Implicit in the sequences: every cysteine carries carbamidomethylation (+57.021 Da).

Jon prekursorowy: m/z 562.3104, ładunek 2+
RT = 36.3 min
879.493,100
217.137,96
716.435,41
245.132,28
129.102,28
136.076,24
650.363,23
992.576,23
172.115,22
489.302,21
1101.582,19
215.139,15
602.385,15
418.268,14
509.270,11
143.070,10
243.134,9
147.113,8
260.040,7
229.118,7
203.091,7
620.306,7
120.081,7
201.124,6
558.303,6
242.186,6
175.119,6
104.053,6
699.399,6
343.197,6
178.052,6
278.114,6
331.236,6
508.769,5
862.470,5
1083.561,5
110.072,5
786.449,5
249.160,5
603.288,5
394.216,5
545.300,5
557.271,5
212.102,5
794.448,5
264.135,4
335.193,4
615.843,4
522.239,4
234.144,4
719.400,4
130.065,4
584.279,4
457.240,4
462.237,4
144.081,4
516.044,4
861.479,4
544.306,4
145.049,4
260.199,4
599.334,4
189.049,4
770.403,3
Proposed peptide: MLYNLASAIK
Match probability: 99%
Competing matches: nothing close
Modified residues: none
Monoisotopic mass: 1122.6107 Da
Bond coverage: 9 of 9
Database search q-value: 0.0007
Protein's organism: Homo sapiens
Precursor neutral mass: 1122.606 Da
Specificity: one end was not made by the enzyme
Stretches of unproven order: none
Fragment ions:
y8	879.49
a2	217.14
y7	716.44
b2	245.13
y1-H2O	129.10
imm. Y	136.08
y9	992.58
y5	489.30
y6	602.39
y4	418.27
y1	147.11
y2-H2O	242.19
imm. M	104.05
y7-NH3	699.40
internal-LASA	343.20
internal-YN	278.11
y3	331.24
y8-NH3	862.47
b4	522.24
internal-YNLA	462.24
y8-H2O	861.48
y2	260.20

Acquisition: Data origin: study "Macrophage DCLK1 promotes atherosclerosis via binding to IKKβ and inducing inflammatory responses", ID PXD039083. The specimen is from Homo sapiens. Recorded for this sample: strain: HEK293T; material: cell lysate immunoprecipitate; genotype: Flag-DCLK1 overexpression; extract: co-immunoprecipitation. Protein digestion was performed with trypsin. Fragmentation: HCD; instrument: Q Exactive Plus.